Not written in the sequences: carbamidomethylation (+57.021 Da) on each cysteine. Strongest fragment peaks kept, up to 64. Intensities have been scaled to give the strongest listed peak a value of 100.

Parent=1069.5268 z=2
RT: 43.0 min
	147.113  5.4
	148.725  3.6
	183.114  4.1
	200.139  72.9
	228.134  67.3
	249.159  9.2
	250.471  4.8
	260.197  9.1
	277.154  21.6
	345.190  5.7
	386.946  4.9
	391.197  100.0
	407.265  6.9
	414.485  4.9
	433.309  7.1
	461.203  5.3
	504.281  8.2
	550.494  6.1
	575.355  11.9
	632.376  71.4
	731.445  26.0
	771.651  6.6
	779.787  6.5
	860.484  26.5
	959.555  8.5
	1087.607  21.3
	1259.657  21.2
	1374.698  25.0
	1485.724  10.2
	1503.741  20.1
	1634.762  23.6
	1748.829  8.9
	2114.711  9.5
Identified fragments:
147.113,y1 +K
260.197,y2 +I
407.265,y3 +F
575.355,y5 +PA
632.376,y6 +G
731.445,y7 +V
860.484,y8 +E
959.555,y9 +V
1087.607,y10 +Q
1259.657,y12 +GD
1374.698,y13 +D
1503.741,y14 +E
1634.762,y15 +M
228.134,b2 +NI
391.197,b3 +Y
504.281,b4 +L
1485.724,y14-H2O
200.139,a2
249.159,IY-CO internal
277.154,IY internal
Top candidate: NIYLMEDGDQVEVGPAFIK, 99%
Modified residues: none; Formula: C96H148N22O31S; Monoisotopic mass: 2137.0402 Da; Precursor error: -0.5 ppm; Protein's organism: Helicobacter pylori; Neutral mass: 2137.039 Da

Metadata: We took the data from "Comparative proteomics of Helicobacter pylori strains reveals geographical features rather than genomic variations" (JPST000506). The sample: organism: Helicobacter pylori. Digestion: trypsin.